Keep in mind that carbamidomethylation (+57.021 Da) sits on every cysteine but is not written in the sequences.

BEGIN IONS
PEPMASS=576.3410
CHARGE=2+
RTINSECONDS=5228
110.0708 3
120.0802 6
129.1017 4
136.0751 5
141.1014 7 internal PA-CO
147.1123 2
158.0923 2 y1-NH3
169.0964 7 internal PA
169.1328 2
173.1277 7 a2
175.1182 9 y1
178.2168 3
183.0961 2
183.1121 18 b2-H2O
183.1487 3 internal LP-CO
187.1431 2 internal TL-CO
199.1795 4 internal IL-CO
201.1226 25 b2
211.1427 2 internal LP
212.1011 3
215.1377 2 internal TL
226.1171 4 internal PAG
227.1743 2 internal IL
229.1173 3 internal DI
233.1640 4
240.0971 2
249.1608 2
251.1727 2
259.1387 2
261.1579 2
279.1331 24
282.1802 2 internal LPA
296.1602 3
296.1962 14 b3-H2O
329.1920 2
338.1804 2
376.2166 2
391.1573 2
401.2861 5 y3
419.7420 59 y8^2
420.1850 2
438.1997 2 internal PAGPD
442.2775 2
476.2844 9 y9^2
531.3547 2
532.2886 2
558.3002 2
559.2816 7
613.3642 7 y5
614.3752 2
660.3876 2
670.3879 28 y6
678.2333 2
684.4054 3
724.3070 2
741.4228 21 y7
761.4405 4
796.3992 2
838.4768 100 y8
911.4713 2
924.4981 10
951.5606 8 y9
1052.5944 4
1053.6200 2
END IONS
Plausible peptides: {"VTLPAGPDILR": "99%"}
Modified residues: none
Error: -3.1 ppm
Intensity explained: 74%
Protein: Protein MAL2 (MAL2, Q969L2)
Location: 23-33
Organism: Homo sapiens
Order not shown by the fragments: V1-T2, P7-D8

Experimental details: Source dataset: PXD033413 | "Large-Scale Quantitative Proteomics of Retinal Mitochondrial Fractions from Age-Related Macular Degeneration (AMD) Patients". Biological source: Homo sapiens. The sample: material: retinal pigment epithelium, organelle-enriched fraction; clinical group: early AMD (Minnesota Grading System stage 2). Proteins were cut into peptides with trypsin. Instrument of acquisition: Orbitrap Fusion Lumos.